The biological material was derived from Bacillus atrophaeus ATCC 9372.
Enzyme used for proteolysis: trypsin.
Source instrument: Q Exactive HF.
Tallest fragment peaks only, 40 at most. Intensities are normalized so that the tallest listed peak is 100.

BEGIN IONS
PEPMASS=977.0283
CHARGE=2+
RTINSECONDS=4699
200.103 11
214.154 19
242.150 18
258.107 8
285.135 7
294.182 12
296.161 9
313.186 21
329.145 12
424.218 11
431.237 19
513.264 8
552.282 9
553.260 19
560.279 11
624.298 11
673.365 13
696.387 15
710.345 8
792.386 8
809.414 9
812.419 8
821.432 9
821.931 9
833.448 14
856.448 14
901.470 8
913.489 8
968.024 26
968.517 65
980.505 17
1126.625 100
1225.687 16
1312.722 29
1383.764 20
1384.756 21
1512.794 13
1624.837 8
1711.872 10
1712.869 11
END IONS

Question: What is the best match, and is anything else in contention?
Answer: QLAQEASVPKEVIEHFK
Confidence in the match: 0.99

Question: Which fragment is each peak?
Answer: internal-AQ at 200.103, a2 at 214.154, b2 at 242.150, internal-QE at 258.107, internal-HF at 285.135, y2 at 294.182, b3-NH3 at 296.161, b3 at 313.186, internal-AQE at 329.145, b4-NH3 at 424.218, y3 at 431.237, b5-H2O at 552.282, b5-NH3 at 553.260, y4 at 560.279, b6-NH3 at 624.298, y5 at 673.365, internal-PKEVIE at 696.387, b7-H2O at 710.345, b8-H2O at 809.414, y14-NH3 2+ at 812.419, b15-H2O 2+ at 821.432, b15-NH3 2+ at 821.931, y15 2+ at 856.448, y7 at 901.470, prec-H2O 2+ at 968.024, prec-NH3 2+ at 968.517, y9 at 1126.625, y10 at 1225.687, y11 at 1312.722, y12 at 1383.764, y12 iso1 at 1384.756, y13 at 1512.794, y15 at 1711.872, y15 iso1 at 1712.869

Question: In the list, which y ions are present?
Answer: y2, y3, y4, y5, y7, y9, y10, y11, y12, y13 and y15.

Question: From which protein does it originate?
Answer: Citrate synthase (BATR1942_12355, A0ABM5LZZ4), residues 65 to 81.